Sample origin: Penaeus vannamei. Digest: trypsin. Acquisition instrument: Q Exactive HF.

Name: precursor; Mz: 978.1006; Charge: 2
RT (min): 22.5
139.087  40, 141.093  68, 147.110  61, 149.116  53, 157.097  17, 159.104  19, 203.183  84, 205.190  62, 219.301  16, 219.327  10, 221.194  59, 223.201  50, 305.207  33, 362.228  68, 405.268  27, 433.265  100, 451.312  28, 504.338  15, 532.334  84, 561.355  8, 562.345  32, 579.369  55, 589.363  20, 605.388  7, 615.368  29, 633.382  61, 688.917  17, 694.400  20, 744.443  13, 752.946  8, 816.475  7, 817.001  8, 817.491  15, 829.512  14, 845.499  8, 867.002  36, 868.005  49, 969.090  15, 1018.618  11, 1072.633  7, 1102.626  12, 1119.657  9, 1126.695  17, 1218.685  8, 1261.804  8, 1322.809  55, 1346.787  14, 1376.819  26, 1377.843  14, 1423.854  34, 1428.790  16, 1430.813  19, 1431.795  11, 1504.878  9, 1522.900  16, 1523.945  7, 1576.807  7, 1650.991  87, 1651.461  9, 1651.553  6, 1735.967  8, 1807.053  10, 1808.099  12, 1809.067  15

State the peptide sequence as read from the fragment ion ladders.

Given a precursor m/z of 978.1006 and a charge of 2+, the neutral mass equals 1954.187 Da.

y fragments, read from the C-terminus, starting with one water and one proton (19.018):
y1 451.312: +432.294 = K(+304.21)
y2 579.369: +128.057 = Q
y3 694.400: +115.031 = D
y4 1126.695: +432.295 = K(+304.21)
y6 1322.809: +196.114 = perhaps P + V (order unknown)
y7 1423.854: +101.045 = T
Interval from the last y ion to the full peptide (MH+): 531.34 = perhaps A + R, or L/I + N, or Q + V, after taking off the terminal +304.21 (order unknown)

We read the b series from the N-terminus, starting from a proton (1.007):
b1 362.228: +361.221 = G with the terminal +304.21
b2 433.265: +71.037 = A
b3 532.334: +99.069 = V
b4 633.382: +101.048 = T
b6 829.512: +196.130 = perhaps P + V (order unknown)
b7 1261.804: +432.292 = K(+304.21)
b8 1376.819: +115.015 = D
b9 1504.878: +128.059 = Q
Remainder from the last b ion to MH+ minus water: 432.31 = K(+304.21)

Together the steps give (itraq8)-GAVT[gap 196.130]K(itraq8)DQK(itraq8), with each open stretch written as its mass.

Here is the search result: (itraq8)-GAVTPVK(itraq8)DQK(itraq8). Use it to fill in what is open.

Gap 196.130 -> PV (196.121)
The whole peptide comes to 1954.198 Da, against 1954.187 measured.

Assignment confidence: very strong
Peak assignments:
mz,ion
451.31,y1
579.37,y2
694.40,y3
1126.70,y4
1322.81,y6
1423.85,y7
1522.90,y8
362.23,b1
433.27,b2
532.33,b3
633.38,b4
829.51,b6
1261.80,b7
1376.82,b8
688.92,b8++
1504.88,b9
752.95,b9++
562.35,y2-NH3
615.37,b4-H2O
744.44,b9-NH3++
405.27,a2
504.34,a3
605.39,a4
969.09,prec-H2O++
305.21,tag ion